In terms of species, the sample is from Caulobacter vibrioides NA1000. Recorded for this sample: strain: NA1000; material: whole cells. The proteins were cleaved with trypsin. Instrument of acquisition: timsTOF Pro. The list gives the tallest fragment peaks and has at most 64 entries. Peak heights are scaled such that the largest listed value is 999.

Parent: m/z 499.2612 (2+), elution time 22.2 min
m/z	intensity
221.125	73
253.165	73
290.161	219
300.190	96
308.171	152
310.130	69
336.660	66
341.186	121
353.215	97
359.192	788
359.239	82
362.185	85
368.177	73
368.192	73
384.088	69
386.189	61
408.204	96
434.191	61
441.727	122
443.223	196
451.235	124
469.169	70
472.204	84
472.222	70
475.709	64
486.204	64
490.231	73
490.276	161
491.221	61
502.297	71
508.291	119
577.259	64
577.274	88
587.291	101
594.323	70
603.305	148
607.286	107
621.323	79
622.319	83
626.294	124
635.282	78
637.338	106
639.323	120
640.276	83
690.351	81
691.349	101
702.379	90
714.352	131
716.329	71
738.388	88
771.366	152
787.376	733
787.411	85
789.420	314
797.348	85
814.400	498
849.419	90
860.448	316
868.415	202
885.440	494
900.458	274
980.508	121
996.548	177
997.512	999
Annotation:
  359.192 y3 +PDK
  490.231 y4 +M
  577.259 y5 +S
  690.351 y6 +I
  789.420 y7 +V
  860.448 y8 +A
  308.171 b3 +HAV
  508.291 b5 +IS
  639.323 b6 +M
  341.186 y3-18
  472.222 y4-18
  290.161 b3-18
  490.276 b5-18
  621.323 b6-18
  997.512 prec
  300.190 int. VIS
Candidate sequences:
1) HAVISMPDK | very strong, 99%
Mods: none; Formula: C43H72N12O13S; Calculated mass: 996.5063 Da; Source protein: Acyl-acyl carrier protein synthetase (CCNA_01807, A0A0H3C7G6); Measured neutral mass: 996.508 Da; Order not fixed by the main ion series: P7-K9